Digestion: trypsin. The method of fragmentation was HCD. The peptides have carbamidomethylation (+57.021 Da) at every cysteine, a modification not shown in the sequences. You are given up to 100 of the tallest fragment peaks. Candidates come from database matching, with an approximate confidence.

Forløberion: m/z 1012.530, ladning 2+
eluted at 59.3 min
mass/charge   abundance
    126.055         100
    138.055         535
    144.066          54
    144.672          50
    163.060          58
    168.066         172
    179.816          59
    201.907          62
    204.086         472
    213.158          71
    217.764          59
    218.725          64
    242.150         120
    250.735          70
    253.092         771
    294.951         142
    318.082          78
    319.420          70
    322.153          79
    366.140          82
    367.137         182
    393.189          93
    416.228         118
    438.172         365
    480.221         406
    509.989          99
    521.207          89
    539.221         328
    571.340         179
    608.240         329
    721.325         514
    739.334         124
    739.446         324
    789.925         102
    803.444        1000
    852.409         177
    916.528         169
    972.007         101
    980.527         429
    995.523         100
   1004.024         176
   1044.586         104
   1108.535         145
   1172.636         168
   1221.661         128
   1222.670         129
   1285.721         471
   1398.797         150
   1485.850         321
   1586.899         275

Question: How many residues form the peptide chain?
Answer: The peptide has 18 residues.

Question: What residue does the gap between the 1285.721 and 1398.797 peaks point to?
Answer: They sit 113.076 apart, and that matches leucine or isoleucine (L/I) (residue mass 113.084).

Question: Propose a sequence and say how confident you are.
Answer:
* DHNATSILQQLPLLSAM[Oxidation]R, very high, 99%

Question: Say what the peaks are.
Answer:
ion	m/z
int. LQ	242.150
b_2	253.092
y_2	322.153
b_3	367.137
y_3	393.189
b_4	438.172
y_4	480.221
b_5-H2O	521.207
b_5	539.221
b_6-H2O	608.240
b_7-H2O	721.325
b_7	739.334
y_7-CH4SO	739.446
y_7	803.444
b_8	852.409
y_8	916.528
precursor-CH4SO++	980.527
precursor-NH3++	1004.024
y_9	1044.586
b_10	1108.535
y_10	1172.636
y_11	1285.721
y_12	1398.797
y_13	1485.850
y_14	1586.899

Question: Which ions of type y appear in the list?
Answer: y2, y3, y4, y7, y8, y9, y10, y11, y12, y13 and y14.